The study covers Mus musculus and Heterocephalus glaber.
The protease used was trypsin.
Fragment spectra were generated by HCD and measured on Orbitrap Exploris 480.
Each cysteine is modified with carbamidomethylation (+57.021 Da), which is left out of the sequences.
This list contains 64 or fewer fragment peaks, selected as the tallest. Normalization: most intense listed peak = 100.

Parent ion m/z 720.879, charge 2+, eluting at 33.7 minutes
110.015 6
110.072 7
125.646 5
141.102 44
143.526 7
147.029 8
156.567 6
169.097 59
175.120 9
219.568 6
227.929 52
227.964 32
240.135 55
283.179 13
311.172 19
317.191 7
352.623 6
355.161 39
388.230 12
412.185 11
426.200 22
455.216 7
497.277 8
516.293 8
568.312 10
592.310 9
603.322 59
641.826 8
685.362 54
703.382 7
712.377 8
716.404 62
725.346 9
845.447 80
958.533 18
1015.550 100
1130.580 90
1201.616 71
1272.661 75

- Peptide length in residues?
  It has 15 residues.

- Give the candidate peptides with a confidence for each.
  1) APAADGLELSQAAAR [near certain]

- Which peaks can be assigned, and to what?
  141.102  a2+
169.097  b2+
175.120  y1+
240.135  b3+
283.179  a4+
311.172  b4+
317.191  y3+
355.161  internal-PAAD
388.230  y4+
412.185  internal-PAADG
426.200  b5+
516.293  y5+
592.310  y12-H2O++
603.322  y6+
685.362  y14++
716.404  y7+
725.346  b8+
845.447  y8+
958.533  y9+
1015.550  y10+
1130.580  y11+
1201.616  y12+
1272.661  y13+

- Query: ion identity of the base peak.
  m/z 1015.550, ion y10+, the last 10 residues (GLELSQAAAR), charge 1+.

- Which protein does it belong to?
  Alpha-internexin (Ina, A0AAX6Q651, Heterocephalus glaber), residues 63 to 77.

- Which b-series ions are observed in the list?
  b2, b3, b4, b5 and b8.